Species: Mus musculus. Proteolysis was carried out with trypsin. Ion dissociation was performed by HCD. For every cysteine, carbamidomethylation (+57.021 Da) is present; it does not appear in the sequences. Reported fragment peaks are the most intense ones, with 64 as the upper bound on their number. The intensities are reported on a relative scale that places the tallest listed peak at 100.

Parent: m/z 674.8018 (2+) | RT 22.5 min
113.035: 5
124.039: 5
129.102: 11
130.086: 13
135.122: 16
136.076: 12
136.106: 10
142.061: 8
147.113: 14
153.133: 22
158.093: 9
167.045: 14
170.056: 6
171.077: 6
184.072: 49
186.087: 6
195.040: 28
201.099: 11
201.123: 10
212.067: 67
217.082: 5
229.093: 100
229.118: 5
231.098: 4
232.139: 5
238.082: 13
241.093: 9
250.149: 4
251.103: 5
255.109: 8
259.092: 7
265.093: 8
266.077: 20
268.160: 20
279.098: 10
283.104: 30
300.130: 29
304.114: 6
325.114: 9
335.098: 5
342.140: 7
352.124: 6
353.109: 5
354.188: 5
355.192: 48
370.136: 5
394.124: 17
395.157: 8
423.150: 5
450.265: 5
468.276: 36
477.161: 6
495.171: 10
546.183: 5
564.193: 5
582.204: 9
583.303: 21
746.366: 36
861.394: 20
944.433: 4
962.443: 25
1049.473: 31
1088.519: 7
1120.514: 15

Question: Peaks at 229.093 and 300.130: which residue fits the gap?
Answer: Between the peaks lies a gap of 71.037, matching alanine (A), for which the residue mass is 71.037.

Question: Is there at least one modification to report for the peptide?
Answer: Yes. Reportable: a heavy SILAC label on K12.

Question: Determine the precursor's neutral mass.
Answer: 1347.589 Da = 2 × (m/z − 1.00728).

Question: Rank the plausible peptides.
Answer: NNASTDYDLSDK[+6.0201], confident, 99%

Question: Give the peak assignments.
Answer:
135.122 y_1-H2O
136.076 immonium Y
136.106 y_1-NH3
153.133 y_1
158.093 int. NA-CO
186.087 int. NA
201.099 a_2
201.123 int. LS
212.067 b_2-NH3
217.082 int. TD
229.093 b_2
229.118 int. DL
250.149 y_2-H2O
251.103 int. DY-CO
268.160 y_2
279.098 int. DY
283.104 b_3-NH3
300.130 b_3
304.114 int. STD
355.192 y_3
370.136 b_4-NH3
394.124 int. DYD
450.265 y_4-H2O
468.276 y_4
495.171 int. TDYD
583.303 y_5
746.366 y_6
861.394 y_7
944.433 y_8-H2O
962.443 y_8
1049.473 y_9
1120.514 y_10

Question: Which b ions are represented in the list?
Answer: b2 and b3.

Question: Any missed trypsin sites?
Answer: None present.